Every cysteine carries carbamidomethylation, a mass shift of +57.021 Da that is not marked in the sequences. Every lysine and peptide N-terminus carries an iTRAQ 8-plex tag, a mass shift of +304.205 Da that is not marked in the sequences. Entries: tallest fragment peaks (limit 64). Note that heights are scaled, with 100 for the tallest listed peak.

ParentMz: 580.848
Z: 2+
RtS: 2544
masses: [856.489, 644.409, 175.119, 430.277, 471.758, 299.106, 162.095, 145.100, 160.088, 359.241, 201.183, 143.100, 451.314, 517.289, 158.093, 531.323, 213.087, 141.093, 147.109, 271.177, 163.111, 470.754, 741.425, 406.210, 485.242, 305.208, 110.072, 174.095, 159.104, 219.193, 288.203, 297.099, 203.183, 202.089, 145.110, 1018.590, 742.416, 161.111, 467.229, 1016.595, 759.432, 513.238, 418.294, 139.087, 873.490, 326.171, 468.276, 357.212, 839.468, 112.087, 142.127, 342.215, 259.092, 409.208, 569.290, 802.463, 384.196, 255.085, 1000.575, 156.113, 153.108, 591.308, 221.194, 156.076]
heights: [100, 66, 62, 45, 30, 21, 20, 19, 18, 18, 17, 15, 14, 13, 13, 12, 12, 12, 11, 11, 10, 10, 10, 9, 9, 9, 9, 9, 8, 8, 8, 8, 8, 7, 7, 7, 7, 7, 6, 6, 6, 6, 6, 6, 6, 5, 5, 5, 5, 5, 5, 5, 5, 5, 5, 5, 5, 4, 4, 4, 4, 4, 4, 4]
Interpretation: PDLTAALR - 99%
Mods: only the fixed ones
Calculated monoisotopic mass: 1159.6868 Da
Intensity explained: 37%
Backbone bonds with an ion: 7 of 7
Precursor neutral mass: 1159.681 Da
Identified fragments:
- 112.09: R-17 immonium
- 158.09: y1-17
- 175.12: y1
- 271.18: y2-17
- 288.20: y2
- 342.22: y3-17
- 357.21: internal LTAA
- 359.24: y3
- 430.28: y4
- 517.29: b2
- 531.32: y5
- 644.41: y6
- 741.43: y7-18
- 742.42: y7-17
- 759.43: y7
- 802.46: b5
- 873.49: b6

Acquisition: This sample is of Homo sapiens origin. Conditions of this sample: material: uterosacral ligament connective tissue. Digestion protease: trypsin. Tandem mass spectra were obtained on Q Exactive.